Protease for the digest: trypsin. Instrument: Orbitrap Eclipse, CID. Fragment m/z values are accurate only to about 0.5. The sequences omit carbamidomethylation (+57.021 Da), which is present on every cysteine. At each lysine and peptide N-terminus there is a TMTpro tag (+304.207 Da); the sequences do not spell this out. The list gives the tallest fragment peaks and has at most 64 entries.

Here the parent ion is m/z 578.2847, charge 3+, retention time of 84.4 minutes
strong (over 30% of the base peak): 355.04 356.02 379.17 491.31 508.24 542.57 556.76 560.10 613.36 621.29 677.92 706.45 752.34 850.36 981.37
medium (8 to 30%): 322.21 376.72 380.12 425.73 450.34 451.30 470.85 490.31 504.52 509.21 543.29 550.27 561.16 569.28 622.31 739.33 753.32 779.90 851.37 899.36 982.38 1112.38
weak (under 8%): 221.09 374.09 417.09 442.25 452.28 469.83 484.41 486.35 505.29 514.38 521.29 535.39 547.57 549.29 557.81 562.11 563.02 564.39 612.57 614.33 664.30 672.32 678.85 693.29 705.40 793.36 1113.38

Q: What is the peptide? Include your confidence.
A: MLDEGMMLEGFR
Probability: 99%

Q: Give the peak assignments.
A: y(2) at 322.21 | y(3) at 379.17 | y(4) at 508.24 | y(5) at 621.29 | y(6) at 752.34 | y(6)²⁺ at 376.72 | y(7)²⁺ at 442.25 | y(8)²⁺ at 470.85 | y(9)²⁺ at 535.39 | b(2) at 549.29 | b(3) at 664.30 | b(4) at 793.36 | b(5) at 850.36 | b(5)²⁺ at 425.73 | b(6) at 981.37 | b(6)²⁺ at 491.31 | b(7) at 1112.38 | b(7)²⁺ at 556.76 | b(8)²⁺ at 613.36 | b(9)²⁺ at 677.92 | b(10)²⁺ at 706.45 | b(11)²⁺ at 779.90 | a(2) at 521.29 | y(3) isotope at 380.12 | y(4) isotope at 509.21 | y(5) isotope at 622.31 | y(6) isotope at 753.32 | b(5) isotope at 851.37 | b(6) isotope at 982.38 | b(7) isotope at 1113.38

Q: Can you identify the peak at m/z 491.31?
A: The m/z 491.31 peak is b(6)²⁺, meaning the first 6 residues (MLDEGM), charge 2+.

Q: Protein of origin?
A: Zinc finger protein castor homolog 1 (CASZ1, Q86V15), residues 1424 to 1435.

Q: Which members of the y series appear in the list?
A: y2, y3, y4, y5, y6, y7, y8 and y9.